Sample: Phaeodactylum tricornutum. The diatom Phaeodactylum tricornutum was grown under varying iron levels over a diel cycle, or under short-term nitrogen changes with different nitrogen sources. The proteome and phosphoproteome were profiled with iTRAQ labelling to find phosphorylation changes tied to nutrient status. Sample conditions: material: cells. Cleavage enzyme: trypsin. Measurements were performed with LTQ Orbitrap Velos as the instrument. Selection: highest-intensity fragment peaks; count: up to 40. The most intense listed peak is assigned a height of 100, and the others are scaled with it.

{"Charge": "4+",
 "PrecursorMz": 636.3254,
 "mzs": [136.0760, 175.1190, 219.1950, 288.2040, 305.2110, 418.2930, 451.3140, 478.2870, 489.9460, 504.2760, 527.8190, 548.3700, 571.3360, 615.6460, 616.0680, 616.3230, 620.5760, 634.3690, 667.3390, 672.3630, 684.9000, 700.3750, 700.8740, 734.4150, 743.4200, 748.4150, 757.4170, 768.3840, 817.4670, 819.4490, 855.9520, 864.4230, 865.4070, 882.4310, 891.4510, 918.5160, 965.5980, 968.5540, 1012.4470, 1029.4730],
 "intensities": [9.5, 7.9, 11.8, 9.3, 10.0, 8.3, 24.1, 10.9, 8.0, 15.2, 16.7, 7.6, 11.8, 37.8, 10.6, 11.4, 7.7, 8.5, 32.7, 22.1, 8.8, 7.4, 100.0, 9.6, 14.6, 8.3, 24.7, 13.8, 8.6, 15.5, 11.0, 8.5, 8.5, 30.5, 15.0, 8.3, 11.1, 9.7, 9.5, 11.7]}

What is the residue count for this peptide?
Residues: 20.

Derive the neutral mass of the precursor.
From (m/z − 1.00728) × 4 we get 2541.272 Da.

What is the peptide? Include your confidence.
[+304.2054]-RVPNPSVSSDGIM[+15.9949]NTYSELR
P(correct): 99%
Close rivals: nothing close

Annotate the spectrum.
175.1190 y1 | 288.2040 y2 | 504.2760 y4 | 667.3390 y5 | 768.3840 y6 | 882.4310 y7 | 1029.4730 y8 | 478.2870 b6²⁺ | 527.8190 b7²⁺ | 571.3360 b8²⁺ | 672.3630 b10²⁺ | 700.8740 b11²⁺ | 757.4170 b12²⁺ | 864.4230 y7-H2O | 865.4070 y7-NH3 | 1012.4470 y8-NH3 | 748.4150 b12-H2O²⁺ | 136.0760 imm(Y) | 305.2110 cleaved tag

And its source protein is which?
Cell surface protein (PTTT1_LOCUS20250, A0A8J9T4P2), residues 385 to 404.

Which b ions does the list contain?
b6, b7, b8, b10, b11 and b12.

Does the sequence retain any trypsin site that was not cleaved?
1 in total, after R1.